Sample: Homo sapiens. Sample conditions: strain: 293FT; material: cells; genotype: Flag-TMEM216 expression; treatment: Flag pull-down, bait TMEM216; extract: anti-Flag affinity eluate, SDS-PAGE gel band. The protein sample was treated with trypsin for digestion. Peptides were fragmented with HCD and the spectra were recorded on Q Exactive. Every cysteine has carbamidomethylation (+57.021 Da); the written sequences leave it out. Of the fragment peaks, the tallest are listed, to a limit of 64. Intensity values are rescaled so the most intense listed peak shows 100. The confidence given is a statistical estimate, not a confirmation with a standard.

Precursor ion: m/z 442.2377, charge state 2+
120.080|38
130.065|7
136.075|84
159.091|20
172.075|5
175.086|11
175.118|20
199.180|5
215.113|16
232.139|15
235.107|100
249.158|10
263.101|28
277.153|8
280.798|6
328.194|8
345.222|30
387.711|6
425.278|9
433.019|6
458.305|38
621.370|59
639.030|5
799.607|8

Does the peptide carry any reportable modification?
None to report.

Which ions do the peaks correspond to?
120.080 -> imm. F, 136.075 -> imm. Y, 175.118 -> y1, 215.113 -> y2-NH3, 232.139 -> y2, 235.107 -> a2, 249.158 -> YL-CO internal, 263.101 -> b2, 277.153 -> YL internal, 328.194 -> y3-NH3, 345.222 -> y3, 458.305 -> y4, 621.370 -> y5

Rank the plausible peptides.
DFYLLGR (very high)

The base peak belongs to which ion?
The peak at m/z 235.107 is a2: the first 2 residues (DF), charge 1+, minus CO.